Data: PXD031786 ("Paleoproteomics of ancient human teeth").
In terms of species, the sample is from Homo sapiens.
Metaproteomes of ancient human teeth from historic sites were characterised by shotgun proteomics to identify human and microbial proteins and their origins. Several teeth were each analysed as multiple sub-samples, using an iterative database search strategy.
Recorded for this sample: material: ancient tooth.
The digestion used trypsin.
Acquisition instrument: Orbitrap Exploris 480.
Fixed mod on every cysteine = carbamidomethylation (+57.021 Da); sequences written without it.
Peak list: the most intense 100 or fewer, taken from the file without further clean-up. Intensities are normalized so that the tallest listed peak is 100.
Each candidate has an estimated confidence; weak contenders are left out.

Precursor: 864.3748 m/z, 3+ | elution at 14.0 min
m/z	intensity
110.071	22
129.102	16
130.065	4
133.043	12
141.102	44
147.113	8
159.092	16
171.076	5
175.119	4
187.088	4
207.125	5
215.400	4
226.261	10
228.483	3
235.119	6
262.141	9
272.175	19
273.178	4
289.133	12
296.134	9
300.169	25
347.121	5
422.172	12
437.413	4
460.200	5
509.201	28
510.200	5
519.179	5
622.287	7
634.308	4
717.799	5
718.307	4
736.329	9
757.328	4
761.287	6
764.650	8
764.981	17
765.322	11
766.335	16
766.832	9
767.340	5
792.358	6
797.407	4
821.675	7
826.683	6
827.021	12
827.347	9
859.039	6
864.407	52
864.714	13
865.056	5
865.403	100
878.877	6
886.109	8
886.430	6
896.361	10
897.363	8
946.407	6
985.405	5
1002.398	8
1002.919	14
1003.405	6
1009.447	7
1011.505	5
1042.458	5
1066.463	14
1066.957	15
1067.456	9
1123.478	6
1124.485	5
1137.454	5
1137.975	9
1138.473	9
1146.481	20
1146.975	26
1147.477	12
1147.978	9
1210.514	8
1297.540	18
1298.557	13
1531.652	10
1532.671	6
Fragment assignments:
- y1 +K, 147.11
- y2 +D, 262.14
- y3 +C, 422.17
- y4 +S, 509.20
- y5 +I, 622.29
- y6 +N, 736.33
- y7 +C, 896.36
- y8 +I, 1009.45
- y9 +N, 1123.48
- y10 +S, 1210.51
- y11 +S, 1297.54
- y12²⁺ +H, 717.80
- y13 +P, 1531.65
- y13²⁺, 766.34
- y17²⁺, 1002.40
- y18²⁺ +K, 1066.46
- y19²⁺ +C, 1146.48
- y19³⁺, 764.65
- y20³⁺ +W, 826.68
- b2 +IW, 300.17
- b3 +C, 460.20
- b7, 946.41
- b16²⁺, 985.41
- y1-H2O, 129.10
- y13-H2O²⁺, 757.33
- y15-NH3²⁺, 878.88
- y19-H2O²⁺, 1137.45
- y19-NH3²⁺, 1137.98
- b8-H2O, 1042.46
- a2, 272.18
- internal PH-CO, 207.13
- internal PH, 235.12
- internal CK, 289.13
- imm. H, 110.07
- imm. C(cam), 133.04
- imm. W, 159.09
- a2 13C, 273.18
- y4 13C, 510.20
- y19³⁺ 13C, 764.98
- y19³⁺ 13C2, 765.32
- y13²⁺ 13C, 766.83
- y13²⁺ 13C2, 767.34
- y20³⁺ 13C, 827.02
- y7 13C, 897.36
- y18²⁺ 13C, 1066.96
- y18²⁺ 13C2, 1067.46
- y9 13C, 1124.49
- y19-NH3²⁺ 13C, 1138.47
- y19²⁺ 13C, 1146.98
- y19²⁺ 13C2, 1147.48
- y19²⁺ 13C3, 1147.98
Peptide: IWCKDDQNPHSSNICNISCDK - 0.99
Modified residues: only the fixed ones
Monoisotopic mass: 2590.0999 Da
Matched intensity: 59%
Protein match: Alpha-lactalbumin (LALBA, P00711)
Position in protein: 78-98
Neutral mass: 2590.103 Da
Residues whose order the peaks leave open: D5-Q7